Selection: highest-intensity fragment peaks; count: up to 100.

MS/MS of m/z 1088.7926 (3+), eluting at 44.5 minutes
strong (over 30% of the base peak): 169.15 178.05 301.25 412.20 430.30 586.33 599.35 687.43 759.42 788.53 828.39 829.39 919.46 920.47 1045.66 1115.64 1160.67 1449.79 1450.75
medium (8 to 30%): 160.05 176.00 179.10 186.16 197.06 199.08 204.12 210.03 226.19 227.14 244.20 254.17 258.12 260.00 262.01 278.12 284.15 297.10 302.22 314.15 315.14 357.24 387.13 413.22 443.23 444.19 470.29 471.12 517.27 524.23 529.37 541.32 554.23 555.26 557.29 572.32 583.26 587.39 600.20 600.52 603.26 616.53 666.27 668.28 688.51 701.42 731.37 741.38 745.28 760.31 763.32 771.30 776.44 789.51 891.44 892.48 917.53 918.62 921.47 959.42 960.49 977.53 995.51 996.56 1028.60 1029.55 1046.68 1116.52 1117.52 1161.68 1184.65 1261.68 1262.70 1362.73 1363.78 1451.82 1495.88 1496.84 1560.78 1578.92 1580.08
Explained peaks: 244.20 y2 +PK | 301.25 y3 +G | 430.30 y4 +E | 529.37 y5 +V | 586.33 y6 +G | 687.43 y7 +T | 788.53 y8 +T | 917.53 y9 +E | 1045.66 y10 +Q | 1160.67 y11 +D | 1261.68 y12 +T | 1362.73 y13 +T | 1449.79 y14 +S | 1578.92 y15 +E | 995.51 y19^2+ | 254.17 b2 +(cam)-VP | 470.29 b4 +TD | 599.35 b5 +E | 759.42 b6 +C(cam) | 919.46 b7 +C(cam) | 1115.64 b9 +PV | 1028.60 y10-NH3 | 741.38 b6-H2O | 731.37 a6 | 891.44 a7 | 226.19 a2 or y2-H2O | 587.39 y6 iso1 | 600.20 b5 iso1 | 688.51 y7 iso1 | 760.31 b6 iso1 | 789.51 y8 iso1 | 918.62 y9 iso1 | 920.47 b7 iso1 | 1029.55 y10-NH3 iso1 | 1046.68 y10 iso1 | 1116.52 b9 iso1 | 1161.68 y11 iso1 | 1262.70 y12 iso1 | 1363.78 y13 iso1 | 1450.75 y14 iso1 | 1580.08 y15 iso1
Best candidate: (cam)-VPTDEC(cam)C(cam)PVC(cam)PEGQESTTDQETTGVEGPK (prob. 60%); alternatively other (prob. 40%)
Measured neutral mass: 3263.356 Da

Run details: Peptides were generated by digestion with trypsin. Ion dissociation was performed by HCD. Low-resolution MS/MS; allow 0.5 m/z on fragment masses.